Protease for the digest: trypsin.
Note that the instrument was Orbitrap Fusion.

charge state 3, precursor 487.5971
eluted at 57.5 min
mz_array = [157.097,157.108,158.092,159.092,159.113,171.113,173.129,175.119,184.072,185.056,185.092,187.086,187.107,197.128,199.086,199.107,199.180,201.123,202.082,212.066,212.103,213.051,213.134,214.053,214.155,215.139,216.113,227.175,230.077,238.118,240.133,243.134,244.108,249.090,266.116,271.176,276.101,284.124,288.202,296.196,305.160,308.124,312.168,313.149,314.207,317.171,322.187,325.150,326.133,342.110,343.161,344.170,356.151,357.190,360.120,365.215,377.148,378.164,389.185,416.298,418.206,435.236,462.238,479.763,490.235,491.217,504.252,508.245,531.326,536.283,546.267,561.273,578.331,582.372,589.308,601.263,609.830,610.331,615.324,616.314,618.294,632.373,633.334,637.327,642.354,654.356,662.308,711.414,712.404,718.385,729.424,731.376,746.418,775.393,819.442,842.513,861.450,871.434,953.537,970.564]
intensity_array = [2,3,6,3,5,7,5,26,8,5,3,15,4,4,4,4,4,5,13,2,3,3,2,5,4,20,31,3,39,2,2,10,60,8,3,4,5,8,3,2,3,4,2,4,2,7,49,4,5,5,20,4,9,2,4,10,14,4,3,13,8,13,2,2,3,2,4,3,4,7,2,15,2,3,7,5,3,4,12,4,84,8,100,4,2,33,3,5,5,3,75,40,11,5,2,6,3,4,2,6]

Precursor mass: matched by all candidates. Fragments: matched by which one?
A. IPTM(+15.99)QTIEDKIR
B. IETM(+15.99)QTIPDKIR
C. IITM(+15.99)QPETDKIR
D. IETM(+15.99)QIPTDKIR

Option: D; peptide: IETM(+15.99)QIPTDKIR.

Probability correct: 99%
Interpreted peaks: y1 +R at 175.119 | y2 +I at 288.202 | y3 +K at 416.298 | y4 +D at 531.326 | y5 +T at 632.373 | y6 +P at 729.424 | y6^2 at 365.215 | y7 +I at 842.513 | y8 +Q at 970.564 | y10^2 +TM(+15.99) at 609.830 | b2 +IE at 243.134 | b4 +TM(+15.99) at 491.217 | y1-18 at 157.108 | y1-17 at 158.092 | y2-17 at 271.176 | y6-18 at 711.414 | y6-17 at 712.404 | y8-17 at 953.537 | b5-18 at 601.263 | a2 at 215.139 | int TM(+15.99)Q at 377.148 | int M(+15.99)QI at 389.185 | int TM(+15.99)QI at 490.235 | y10^2 isotope at 610.331
Probably co-isolated: NDLPTPYR [z=2] - b2 at 230.077 | b3 at 343.161 | y3 at 435.236 | y4 at 536.283 | y5 at 633.334 | y6 at 746.418 | y7 at 861.450